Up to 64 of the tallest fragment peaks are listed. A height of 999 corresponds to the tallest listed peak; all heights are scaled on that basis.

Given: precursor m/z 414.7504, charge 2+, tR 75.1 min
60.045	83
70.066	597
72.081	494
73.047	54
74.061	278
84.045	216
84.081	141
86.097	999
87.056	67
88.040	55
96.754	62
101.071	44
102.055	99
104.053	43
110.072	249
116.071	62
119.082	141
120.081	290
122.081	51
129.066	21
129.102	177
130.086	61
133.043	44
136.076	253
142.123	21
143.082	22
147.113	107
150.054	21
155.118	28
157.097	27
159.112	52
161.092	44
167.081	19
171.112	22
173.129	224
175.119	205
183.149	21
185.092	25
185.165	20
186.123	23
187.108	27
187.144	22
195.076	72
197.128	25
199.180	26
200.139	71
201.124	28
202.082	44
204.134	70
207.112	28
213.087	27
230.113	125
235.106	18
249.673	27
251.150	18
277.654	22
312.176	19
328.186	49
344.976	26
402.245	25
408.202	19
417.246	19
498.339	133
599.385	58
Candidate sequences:
  TQTPLLR - 75%
Measured neutral mass: 827.486 Da
Fragment assignments: {"immonium P": 70.066, "a1": 74.061, "immonium Q-NH3": 84.045, "immonium L/I": 86.097, "immonium Q": 101.071, "y1": 175.119, "b2-NH3": 213.087, "b2": 230.113, "y4^2": 249.673, "y4": 498.339, "y5": 599.385}

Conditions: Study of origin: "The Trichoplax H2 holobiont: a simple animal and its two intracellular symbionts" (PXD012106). The sample was sourced from Trichoplax sp. H2. Peptides were produced with trypsin as the protease. The spectra come from Q Exactive, and fragmentation was by HCD.